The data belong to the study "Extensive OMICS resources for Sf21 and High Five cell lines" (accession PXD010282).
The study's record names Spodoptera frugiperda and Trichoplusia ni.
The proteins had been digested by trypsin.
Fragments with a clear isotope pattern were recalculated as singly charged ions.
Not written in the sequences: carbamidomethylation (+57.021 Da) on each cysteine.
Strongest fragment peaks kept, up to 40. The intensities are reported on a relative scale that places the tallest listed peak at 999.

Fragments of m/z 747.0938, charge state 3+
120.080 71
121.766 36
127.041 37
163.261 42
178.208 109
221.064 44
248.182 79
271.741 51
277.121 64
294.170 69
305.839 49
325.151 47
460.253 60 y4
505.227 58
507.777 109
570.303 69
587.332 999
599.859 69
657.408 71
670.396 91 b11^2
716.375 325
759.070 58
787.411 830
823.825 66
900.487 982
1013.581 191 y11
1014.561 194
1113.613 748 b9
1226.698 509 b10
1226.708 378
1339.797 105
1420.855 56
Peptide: WKDWLLASLLLGAVVGGWAAL [60%]